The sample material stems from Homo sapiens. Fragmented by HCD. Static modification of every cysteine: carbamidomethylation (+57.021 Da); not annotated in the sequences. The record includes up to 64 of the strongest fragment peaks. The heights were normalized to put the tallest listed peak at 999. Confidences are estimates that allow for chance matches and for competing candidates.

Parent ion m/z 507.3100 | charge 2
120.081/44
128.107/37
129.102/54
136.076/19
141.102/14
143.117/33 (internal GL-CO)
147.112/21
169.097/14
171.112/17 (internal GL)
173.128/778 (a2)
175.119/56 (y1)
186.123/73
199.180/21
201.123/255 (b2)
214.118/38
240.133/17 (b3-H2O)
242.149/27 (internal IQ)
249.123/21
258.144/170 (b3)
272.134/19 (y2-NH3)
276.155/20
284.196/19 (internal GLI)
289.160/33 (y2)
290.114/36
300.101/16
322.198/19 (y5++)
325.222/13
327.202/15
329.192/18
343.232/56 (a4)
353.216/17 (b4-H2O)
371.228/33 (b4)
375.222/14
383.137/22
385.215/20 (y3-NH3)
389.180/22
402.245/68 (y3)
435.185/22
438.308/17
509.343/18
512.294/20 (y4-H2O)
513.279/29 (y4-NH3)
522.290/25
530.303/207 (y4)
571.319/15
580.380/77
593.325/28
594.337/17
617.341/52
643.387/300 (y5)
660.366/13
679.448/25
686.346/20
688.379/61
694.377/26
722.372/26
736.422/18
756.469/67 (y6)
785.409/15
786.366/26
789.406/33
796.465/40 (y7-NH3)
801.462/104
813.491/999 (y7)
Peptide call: TVGLIQLNR (0.90)
Molecular formula: C44H80N14O13
Source protein: Enoyl-CoA hydratase, mitochondrial (ECHS1, P30084)
Organism: Homo sapiens
Neutral mass: 1012.605 Da